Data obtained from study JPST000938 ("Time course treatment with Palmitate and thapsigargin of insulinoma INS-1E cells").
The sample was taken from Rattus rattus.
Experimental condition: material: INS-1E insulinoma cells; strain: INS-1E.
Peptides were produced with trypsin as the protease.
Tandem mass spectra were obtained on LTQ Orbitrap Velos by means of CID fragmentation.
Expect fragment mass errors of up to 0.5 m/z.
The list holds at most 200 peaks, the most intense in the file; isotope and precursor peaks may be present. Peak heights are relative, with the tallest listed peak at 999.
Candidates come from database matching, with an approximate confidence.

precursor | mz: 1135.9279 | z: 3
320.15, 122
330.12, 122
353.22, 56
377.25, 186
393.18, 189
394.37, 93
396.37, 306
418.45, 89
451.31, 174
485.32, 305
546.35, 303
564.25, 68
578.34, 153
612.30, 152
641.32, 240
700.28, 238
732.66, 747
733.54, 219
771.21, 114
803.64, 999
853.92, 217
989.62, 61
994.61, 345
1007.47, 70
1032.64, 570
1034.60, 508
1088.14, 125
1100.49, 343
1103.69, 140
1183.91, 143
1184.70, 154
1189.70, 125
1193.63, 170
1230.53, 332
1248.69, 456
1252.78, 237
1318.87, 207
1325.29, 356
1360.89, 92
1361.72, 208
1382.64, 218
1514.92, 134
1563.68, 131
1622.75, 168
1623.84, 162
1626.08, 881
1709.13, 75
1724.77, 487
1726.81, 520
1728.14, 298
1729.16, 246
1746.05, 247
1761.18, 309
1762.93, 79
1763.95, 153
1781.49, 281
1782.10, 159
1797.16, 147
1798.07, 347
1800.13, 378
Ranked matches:
  [+304.2054]-IVEFLQSFDEITAM[+15.9949]TGDGVNDAPALK[+304.2054] - 0.90
Mods: an iTRAQ 8-plex tag on the N-terminus, oxidation on M14 and an iTRAQ 8-plex tag on K26
Molecular formula: C137[13C]14H241N35[15N]2O49S
Calculated monoisotopic mass: 3404.7635 Da
Error: -0.5 ppm
Matched intensity: 42%
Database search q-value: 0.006
Peaks accounted for: 451.31: y1 | 564.25: y2 | 732.66: y4 | 803.64: y5 | 1032.64: y7 | 1360.89: y11 | 418.45: b1 | 1034.60: b6 | 1626.08: b11 | 1726.81: b12 | 1798.07: b13 | 546.35: y2-H2O | 1762.93: y15-H2O | 1763.95: y15-NH3 | 1103.69: b7-H2O | 1709.13: b12-H2O | 1100.49: b17-H2O^2 | 733.54: y4 M+1